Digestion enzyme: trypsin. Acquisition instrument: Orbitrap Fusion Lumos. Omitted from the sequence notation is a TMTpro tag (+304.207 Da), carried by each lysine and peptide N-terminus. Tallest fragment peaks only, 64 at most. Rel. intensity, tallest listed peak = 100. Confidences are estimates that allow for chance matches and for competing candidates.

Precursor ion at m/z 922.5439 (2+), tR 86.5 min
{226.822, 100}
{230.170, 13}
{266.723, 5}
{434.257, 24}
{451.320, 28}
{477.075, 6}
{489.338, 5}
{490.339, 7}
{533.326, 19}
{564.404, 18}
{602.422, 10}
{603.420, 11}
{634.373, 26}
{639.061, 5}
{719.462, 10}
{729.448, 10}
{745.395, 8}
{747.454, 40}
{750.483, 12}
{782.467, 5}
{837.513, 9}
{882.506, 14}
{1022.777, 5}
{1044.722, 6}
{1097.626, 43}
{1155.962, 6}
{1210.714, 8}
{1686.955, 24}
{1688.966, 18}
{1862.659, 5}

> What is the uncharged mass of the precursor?
1843.073 Da, obtained as 2 × (m/z − 1.00728).

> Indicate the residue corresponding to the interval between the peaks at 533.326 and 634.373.
A gap of 101.047 fits threonine (T), residue mass 101.048.

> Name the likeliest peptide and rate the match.
EVTLPYSWLK
Confidence in the match: confident

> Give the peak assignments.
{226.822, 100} ?
{230.170, 13} ?
{266.723, 5} ?
{434.257, 24} b1
{451.320, 28} y1
{477.075, 6} ?
{489.338, 5} ?
{490.339, 7} ?
{533.326, 19} b2
{564.404, 18} y2
{602.422, 10} ?
{603.420, 11} ?
{634.373, 26} b3
{639.061, 5} ?
{719.462, 10} a4
{729.448, 10} b4-H2O
{745.395, 8} ?
{747.454, 40} b4
{750.483, 12} y3
{782.467, 5} ?
{837.513, 9} y4
{882.506, 14} ?
{1022.777, 5} ?
{1044.722, 6} ?
{1097.626, 43} y6
{1155.962, 6} ?
{1210.714, 8} y7
{1686.955, 24} ?
{1688.966, 18} ?
{1862.659, 5} ?